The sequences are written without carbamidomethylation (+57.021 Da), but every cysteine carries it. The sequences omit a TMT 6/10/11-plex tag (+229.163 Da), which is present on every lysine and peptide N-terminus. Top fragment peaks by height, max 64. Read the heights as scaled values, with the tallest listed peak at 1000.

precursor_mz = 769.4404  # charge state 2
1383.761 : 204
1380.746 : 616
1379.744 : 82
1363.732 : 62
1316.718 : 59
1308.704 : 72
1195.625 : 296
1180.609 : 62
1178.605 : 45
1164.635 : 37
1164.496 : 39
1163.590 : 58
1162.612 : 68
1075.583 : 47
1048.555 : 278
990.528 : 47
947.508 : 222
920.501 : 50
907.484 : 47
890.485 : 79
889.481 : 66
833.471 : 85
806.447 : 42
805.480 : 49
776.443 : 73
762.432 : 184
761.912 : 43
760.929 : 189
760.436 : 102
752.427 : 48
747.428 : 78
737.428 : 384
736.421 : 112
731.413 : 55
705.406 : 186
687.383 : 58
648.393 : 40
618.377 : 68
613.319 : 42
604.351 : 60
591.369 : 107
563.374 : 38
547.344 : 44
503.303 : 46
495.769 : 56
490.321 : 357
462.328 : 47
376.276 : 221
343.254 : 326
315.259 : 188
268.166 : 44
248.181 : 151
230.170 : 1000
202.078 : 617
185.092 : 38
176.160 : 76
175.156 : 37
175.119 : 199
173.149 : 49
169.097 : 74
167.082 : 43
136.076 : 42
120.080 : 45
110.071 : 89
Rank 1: LFTGNASQNK
Confidence: very strong, 99%
Modified residues: only the fixed ones
Calculated monoisotopic mass: 1536.8666 Da
Precursor mass error: -0.2 ppm
Share of listed intensity explained: 52%
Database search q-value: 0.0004
Specificity: one end was not made by the enzyme
Stretches of unproven order: none
Ion assignments: 120.080 Imm-F; 230.170 intact tag; 315.259 a1; 343.254 b1; 376.276 y1; 462.328 a2; 490.321 b2; 563.374 a3; 591.369 b3; 618.377 y3; 648.393 b4; 705.406 y4; 760.436 precursor-H2O^2; 760.929 precursor-NH3^2; 762.432 b5; 776.443 y5; 805.480 a6; 833.471 b6; 890.485 y6; 920.501 b7; 947.508 y7; 1048.555 b8; 1162.612 b9; 1178.605 y9-NH3; 1195.625 y9

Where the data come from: The biological material was derived from Chryseobacterium sp. P567. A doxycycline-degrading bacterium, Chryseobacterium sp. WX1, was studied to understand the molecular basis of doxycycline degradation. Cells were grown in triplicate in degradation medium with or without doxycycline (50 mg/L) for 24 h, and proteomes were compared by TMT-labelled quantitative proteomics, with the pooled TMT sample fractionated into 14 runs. Recorded for this sample: strain: WX1; material: cells; time: 24 h; medium: doxycycline degradation medium. The digestion used trypsin. Peptides were fragmented with HCD and the spectra were recorded on Orbitrap Exploris 480.